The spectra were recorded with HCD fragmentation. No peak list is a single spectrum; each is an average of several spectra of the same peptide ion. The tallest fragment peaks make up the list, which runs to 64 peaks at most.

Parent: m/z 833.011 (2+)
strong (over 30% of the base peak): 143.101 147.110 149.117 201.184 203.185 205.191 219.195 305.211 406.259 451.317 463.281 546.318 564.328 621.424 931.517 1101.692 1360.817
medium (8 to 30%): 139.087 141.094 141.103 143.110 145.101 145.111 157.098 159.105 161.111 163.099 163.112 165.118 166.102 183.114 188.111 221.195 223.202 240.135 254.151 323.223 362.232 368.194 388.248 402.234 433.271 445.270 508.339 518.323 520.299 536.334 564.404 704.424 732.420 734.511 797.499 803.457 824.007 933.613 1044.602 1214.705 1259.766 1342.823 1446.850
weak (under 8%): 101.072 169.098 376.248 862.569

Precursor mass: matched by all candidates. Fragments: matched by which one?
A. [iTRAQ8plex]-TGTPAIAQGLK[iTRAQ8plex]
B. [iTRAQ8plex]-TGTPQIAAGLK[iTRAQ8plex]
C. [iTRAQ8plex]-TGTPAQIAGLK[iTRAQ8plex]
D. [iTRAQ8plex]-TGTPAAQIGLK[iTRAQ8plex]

D

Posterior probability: 99%
Interpreted peaks:
451.317: y1
564.404: y2
621.424: y3
734.511: y4
862.569: y5
933.613: y6
1101.692: y8
1259.766: y10
406.259: b1
463.281: b2
564.328: b3
732.420: b5
803.457: b6
931.517: b7
1044.602: b8
1214.705: b10
445.270: b2-H2O
546.318: b3-H2O
536.334: a3
704.424: a5
824.007: prec-H2O++
240.135: PAA internal
368.194: PAAQ internal
101.072: Q immonium
305.211: whole tag